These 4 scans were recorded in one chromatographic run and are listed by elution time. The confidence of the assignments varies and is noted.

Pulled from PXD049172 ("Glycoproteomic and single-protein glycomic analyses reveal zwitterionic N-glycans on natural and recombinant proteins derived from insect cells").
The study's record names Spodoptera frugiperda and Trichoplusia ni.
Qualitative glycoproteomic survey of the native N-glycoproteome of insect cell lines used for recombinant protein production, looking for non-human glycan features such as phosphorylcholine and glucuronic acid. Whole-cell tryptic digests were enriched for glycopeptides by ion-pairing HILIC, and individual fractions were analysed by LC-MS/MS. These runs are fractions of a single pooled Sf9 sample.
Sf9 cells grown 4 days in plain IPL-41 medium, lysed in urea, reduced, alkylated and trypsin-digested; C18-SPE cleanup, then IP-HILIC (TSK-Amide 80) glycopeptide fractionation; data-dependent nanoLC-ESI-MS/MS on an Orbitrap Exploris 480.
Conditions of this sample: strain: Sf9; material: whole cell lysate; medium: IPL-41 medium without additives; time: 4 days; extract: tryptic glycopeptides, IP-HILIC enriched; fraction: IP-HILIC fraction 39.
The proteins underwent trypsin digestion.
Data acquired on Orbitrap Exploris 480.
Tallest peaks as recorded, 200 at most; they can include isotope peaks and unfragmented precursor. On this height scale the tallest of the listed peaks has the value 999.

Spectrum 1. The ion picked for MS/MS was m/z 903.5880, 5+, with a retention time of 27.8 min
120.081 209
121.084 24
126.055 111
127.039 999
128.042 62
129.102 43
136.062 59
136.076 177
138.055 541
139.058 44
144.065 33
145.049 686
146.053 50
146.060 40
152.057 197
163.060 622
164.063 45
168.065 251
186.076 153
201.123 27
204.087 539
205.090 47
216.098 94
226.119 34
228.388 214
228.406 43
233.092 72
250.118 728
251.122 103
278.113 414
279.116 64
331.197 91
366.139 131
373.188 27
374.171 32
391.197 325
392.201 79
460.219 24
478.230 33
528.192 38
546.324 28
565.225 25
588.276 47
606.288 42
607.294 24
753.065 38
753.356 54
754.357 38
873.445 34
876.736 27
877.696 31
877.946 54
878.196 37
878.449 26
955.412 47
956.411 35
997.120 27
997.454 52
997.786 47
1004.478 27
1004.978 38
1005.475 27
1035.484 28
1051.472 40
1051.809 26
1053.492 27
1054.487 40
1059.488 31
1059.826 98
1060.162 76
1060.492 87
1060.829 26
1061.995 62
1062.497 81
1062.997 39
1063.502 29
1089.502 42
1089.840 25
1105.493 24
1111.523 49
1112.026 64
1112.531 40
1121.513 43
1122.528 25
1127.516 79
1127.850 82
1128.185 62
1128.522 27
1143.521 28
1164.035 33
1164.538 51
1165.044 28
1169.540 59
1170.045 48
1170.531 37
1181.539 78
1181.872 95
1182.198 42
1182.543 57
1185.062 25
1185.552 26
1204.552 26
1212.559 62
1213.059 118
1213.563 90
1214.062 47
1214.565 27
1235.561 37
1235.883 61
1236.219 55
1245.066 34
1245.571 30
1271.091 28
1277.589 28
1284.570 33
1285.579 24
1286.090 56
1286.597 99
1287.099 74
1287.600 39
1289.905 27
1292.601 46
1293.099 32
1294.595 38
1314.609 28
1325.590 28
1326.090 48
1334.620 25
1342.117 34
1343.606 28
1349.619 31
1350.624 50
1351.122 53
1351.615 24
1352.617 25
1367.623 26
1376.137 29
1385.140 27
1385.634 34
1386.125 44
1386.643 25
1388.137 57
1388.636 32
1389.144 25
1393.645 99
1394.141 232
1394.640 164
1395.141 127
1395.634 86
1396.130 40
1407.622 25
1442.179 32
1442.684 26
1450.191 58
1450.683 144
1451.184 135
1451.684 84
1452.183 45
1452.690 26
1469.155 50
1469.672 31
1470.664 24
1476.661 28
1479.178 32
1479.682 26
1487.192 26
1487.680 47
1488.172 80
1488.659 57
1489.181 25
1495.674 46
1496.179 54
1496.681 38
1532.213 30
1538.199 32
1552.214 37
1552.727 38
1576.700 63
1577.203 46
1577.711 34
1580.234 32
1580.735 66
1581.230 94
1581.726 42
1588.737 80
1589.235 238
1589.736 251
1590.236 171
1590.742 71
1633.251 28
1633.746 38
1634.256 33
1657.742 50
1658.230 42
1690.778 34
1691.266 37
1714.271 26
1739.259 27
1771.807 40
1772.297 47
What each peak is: nothing assigned
Assignment: no peptide assigned

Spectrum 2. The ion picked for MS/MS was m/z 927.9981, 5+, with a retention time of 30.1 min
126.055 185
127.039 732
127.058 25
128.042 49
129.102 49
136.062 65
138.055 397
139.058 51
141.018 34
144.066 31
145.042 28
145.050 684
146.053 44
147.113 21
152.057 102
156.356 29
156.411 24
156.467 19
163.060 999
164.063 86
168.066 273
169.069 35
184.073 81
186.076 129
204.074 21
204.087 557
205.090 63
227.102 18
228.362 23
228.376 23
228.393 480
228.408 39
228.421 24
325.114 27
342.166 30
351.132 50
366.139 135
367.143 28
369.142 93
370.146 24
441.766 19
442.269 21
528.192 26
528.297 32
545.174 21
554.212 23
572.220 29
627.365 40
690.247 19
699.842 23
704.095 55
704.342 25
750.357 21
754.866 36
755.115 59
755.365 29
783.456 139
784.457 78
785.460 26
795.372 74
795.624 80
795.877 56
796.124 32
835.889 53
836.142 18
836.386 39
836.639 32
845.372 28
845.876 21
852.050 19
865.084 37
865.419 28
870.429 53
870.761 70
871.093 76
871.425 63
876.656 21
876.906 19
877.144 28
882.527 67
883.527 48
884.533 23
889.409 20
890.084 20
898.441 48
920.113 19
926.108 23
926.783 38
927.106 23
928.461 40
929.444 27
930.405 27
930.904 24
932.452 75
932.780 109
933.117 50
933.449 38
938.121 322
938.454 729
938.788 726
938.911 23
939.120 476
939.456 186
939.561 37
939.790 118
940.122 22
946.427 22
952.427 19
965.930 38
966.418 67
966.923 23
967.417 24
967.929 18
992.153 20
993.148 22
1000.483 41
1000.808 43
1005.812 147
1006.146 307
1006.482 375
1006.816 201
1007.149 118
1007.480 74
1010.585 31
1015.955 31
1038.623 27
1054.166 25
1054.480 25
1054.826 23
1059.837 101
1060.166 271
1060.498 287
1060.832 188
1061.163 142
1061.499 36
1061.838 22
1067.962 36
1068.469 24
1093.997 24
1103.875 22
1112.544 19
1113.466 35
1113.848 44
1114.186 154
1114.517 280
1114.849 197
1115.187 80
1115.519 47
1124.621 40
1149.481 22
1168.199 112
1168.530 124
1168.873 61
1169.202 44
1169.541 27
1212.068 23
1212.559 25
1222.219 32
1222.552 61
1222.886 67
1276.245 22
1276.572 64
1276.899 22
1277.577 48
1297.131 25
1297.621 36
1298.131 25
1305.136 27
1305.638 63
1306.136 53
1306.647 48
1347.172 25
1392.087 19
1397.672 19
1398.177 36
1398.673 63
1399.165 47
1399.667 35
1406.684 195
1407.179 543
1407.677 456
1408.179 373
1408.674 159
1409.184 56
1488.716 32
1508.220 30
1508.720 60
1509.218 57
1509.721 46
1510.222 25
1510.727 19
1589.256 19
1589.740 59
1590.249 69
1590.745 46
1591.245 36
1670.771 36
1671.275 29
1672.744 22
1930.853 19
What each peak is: y1-H2O (129.102), oxonium HexNAc fragment (138.055), oxonium HexNAc fragment M+1 (139.058), oxonium HexNAc fragment (144.066), y1 (147.113), oxonium HexNAc-2H2O (168.066), oxonium HexNAc-2H2O M+1 (169.069), oxonium HexNAc-H2O (186.076), oxonium HexNAc (204.087), oxonium HexNAc M+1 (205.090), oxonium HexHexNAc (366.139), oxonium HexHexNAc M+1 (367.143), oxonium Hex2HexNAc (528.192), y4 (528.297), y5 (627.365), y7 (783.456), y7 M+1 (784.457), y7 M+2 (785.460), Y0(3+) (870.429), Y0(3+) M+1 (870.761), Y0(3+) M+2 (871.093), Y0(3+) M+3 (871.425), y8 (882.527), y8 M+1 (883.527), y8 M+2 (884.533), Y1(3+) (938.121), Y1(3+) M+1 (938.454), Y1(3+) M+2 (938.788), Y1(3+) M+3 (939.120), Y2(3+) (1005.812), Y2(3+) M+1 (1006.146), Y2(3+) M+2 (1006.482), Y2(3+) M+3 (1006.816), y10 (1010.585), Y3(3+) (1059.837), Y3(3+) M+1 (1060.166), Y3(3+) M+2 (1060.498), Y3(3+) M+3 (1060.832), Y4(3+) (1113.848), Y4(3+) M+1 (1114.186), Y4(3+) M+2 (1114.517), Y4(3+) M+3 (1114.849), y11 (1124.621), Y0(2+) (1305.136), Y0(2+) M+1 (1305.638), Y0(2+) M+2 (1306.136), Y0(2+) M+3 (1306.647), Y1(2+) (1406.684), Y1(2+) M+1 (1407.179), Y1(2+) M+2 (1407.677), Y1(2+) M+3 (1408.179), Y2(2+) (1508.220), Y2(2+) M+1 (1508.720), Y2(2+) M+2 (1509.218), Y2(2+) M+3 (1509.721)
Assignment: RLN(HexNAc2Hex10)GTHQTGC(cam)SSADNGAVGVVHMIK 0.90
Error: +1.6 ppm

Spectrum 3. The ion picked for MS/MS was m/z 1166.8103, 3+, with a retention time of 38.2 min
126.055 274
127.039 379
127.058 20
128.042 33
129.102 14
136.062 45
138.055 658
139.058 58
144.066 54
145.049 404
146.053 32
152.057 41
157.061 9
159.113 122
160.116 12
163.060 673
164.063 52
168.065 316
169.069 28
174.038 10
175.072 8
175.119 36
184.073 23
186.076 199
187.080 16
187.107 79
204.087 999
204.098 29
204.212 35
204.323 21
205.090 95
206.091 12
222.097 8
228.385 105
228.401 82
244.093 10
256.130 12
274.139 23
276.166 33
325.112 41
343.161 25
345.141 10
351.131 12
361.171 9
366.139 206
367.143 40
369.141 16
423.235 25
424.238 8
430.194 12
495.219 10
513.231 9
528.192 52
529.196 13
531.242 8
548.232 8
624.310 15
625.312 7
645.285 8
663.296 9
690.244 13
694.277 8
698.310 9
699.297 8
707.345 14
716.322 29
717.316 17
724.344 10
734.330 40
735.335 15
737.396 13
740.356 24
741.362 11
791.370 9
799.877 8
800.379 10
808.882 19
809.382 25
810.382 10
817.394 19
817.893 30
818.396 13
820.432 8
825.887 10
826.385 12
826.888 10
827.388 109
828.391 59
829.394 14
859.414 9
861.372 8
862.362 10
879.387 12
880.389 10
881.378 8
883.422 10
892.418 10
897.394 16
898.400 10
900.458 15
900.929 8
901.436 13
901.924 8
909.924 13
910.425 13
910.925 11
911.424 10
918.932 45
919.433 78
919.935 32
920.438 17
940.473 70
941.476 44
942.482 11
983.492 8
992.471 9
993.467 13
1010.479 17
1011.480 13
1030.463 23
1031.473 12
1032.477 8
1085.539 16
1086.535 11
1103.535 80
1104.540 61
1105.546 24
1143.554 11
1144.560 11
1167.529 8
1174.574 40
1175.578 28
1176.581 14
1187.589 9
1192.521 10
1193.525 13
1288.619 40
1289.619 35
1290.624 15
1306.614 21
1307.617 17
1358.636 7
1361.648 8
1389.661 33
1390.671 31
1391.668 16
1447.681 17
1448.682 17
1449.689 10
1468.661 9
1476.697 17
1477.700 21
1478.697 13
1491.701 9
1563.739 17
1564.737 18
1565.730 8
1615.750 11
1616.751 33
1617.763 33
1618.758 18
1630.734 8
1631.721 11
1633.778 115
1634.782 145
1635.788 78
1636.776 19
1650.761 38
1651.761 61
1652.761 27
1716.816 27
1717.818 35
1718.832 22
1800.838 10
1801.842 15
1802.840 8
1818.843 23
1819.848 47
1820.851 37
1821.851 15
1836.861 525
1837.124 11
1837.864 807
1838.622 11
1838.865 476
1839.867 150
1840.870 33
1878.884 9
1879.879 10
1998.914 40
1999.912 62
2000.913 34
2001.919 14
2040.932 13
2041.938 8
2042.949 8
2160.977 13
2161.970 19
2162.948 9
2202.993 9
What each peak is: oxonium HexNAc fragment (138.055), oxonium HexNAc fragment M+1 (139.058), oxonium HexNAc fragment (144.066), int(SS-H2O) (157.061), a2 (159.113), a2 M+1 (160.116), oxonium HexNAc-2H2O (168.065), oxonium HexNAc-2H2O M+1 (169.069), int(SS) (175.072), y1 (175.119), oxonium HexNAc-H2O (186.076), oxonium HexNAc-H2O M+1 (187.080), b2 (187.107), oxonium HexNAc (204.087), b3-H2O (256.130), b3 (274.139), y2 (276.166), b4-H2O (343.161), int(VSSS) (361.171), oxonium HexHexNAc (366.139), oxonium HexHexNAc M+1 (367.143), y3 (423.235), y3 M+1 (424.238), b5-H2O (430.194), oxonium Hex2HexNAc (528.192), oxonium Hex2HexNAc M+1 (529.196), y5 (624.310), y5 M+1 (625.312), b8-H2O (716.322), y13(2+) (724.344), b8 (734.330), b8 M+1 (735.335), y6 (737.396), Y0(2+) (817.394), Y0(2+) M+1 (817.893), Y0(2+) M+2 (818.396), b9-H2O (879.387), b9-H2O M+1 (880.389), b9 (897.394), b9 M+1 (898.400), y7 (900.458), Y1(2+) (918.932), Y1(2+) M+1 (919.433), Y1(2+) M+2 (919.935), Y1(2+) M+3 (920.438), b10 (1010.479), b10 M+1 (1011.480), y9 (1085.539), y9 M+1 (1086.535), y13 (1447.681), y13 M+1 (1448.682), y13 M+2 (1449.689), Y0 (1633.778), Y0 M+1 (1634.782), Y0 M+2 (1635.788), Y1 (1836.861), Y1 M+1 (1837.864), Y1 M+2 (1838.865), Y1 M+3 (1839.867)
Assignment: SVSSSTNAYISN(HexNAc2Hex9)FTR 0.90
Error: +0.2 ppm

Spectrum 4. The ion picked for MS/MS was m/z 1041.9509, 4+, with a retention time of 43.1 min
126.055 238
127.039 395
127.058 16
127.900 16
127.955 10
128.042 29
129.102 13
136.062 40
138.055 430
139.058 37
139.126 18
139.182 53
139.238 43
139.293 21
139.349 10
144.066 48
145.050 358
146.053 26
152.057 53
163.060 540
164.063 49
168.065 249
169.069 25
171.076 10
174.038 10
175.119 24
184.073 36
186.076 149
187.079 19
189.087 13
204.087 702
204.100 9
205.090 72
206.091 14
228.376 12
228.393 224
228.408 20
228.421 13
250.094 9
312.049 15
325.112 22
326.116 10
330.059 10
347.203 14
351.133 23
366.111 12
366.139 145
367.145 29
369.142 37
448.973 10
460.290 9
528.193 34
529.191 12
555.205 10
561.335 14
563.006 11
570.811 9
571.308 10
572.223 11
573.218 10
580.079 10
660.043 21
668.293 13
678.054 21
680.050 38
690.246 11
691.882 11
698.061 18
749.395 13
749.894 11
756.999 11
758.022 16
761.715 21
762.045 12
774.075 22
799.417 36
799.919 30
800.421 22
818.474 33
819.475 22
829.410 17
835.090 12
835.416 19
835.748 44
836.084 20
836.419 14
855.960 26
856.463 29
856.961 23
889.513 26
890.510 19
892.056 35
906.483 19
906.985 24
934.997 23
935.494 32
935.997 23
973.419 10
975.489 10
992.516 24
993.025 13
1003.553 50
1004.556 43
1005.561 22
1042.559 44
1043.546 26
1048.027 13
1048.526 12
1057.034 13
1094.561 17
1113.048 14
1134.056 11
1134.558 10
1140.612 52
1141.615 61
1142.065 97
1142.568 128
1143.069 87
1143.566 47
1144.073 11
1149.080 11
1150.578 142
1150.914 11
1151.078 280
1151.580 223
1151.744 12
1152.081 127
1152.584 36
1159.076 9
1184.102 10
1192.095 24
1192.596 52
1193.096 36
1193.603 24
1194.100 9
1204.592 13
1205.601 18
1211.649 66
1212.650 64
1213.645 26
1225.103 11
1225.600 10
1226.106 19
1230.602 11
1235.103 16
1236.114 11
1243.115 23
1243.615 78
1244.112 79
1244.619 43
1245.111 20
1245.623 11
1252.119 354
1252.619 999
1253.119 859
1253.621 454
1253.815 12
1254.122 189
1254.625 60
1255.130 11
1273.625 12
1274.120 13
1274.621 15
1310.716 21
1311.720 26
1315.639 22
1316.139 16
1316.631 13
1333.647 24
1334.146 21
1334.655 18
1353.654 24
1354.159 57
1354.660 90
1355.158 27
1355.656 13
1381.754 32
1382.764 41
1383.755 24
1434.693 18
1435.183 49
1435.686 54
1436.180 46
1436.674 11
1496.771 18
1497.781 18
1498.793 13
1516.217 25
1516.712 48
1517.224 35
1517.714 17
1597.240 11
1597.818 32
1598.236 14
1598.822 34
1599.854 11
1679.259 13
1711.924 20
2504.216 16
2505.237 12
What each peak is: oxonium HexNAc fragment (138.055), oxonium HexNAc fragment M+1 (139.058), oxonium HexNAc fragment (144.066), oxonium HexNAc-2H2O (168.065), oxonium HexNAc-2H2O M+1 (169.069), y1 (175.119), oxonium HexNAc-H2O (186.076), oxonium HexNAc-H2O M+1 (187.079), b2 (189.087), oxonium HexNAc (204.087), oxonium HexNAc M+1 (205.090), oxonium HexNAc M+2 (206.091), y3 (347.203), oxonium HexHexNAc (366.139), oxonium HexHexNAc M+1 (367.145), oxonium Hex2HexNAc (528.193), oxonium Hex2HexNAc M+1 (529.191), y5 (561.335), y16(2+) (799.417), y16(2+) M+1 (799.919), y16(2+) M+2 (800.421), y8 (818.474), y8 M+1 (819.475), y17(2+) (855.960), y17(2+) M+1 (856.463), y17(2+) M+2 (856.961), y9 (889.513), y9 M+1 (890.510), y18(2+) (906.483), y18(2+) M+1 (906.985), y19(2+) (934.997), y19(2+) M+1 (935.494), y19(2+) M+2 (935.997), y10 (1003.553), y10 M+1 (1004.556), y10 M+2 (1005.561), y21-NH3(2+) (1048.027), y21-NH3(2+) M+1 (1048.526), y11 (1140.612), y11 M+1 (1141.615), Y0(2+) (1150.578), Y0(2+) M+1 (1151.078), Y0(2+) M+2 (1151.580), Y0(2+) M+3 (1152.081), y12 (1211.649), y12 M+1 (1212.650), y12 M+2 (1213.645), Y1(2+) (1252.119), Y1(2+) M+1 (1252.619), Y1(2+) M+2 (1253.119), Y1(2+) M+3 (1253.621), y13 (1310.716), y13 M+1 (1311.720), Y2(2+) (1353.654), Y2(2+) M+1 (1354.159), Y2(2+) M+2 (1354.660), Y2(2+) M+3 (1355.158), y14 (1381.754), y14 M+1 (1382.764), y14 M+2 (1383.755), Y3(2+) (1434.693), Y3(2+) M+1 (1435.183), Y3(2+) M+2 (1435.686), Y3(2+) M+3 (1436.180), y15 (1496.771), y15 M+1 (1497.781), y15 M+2 (1498.793), y16 (1597.818), y16 M+1 (1598.822)
Assignment: STEN(HexNAc2Hex9)GTLTDAVAHNAGSLTITAR 0.90
Error: -0.0 ppm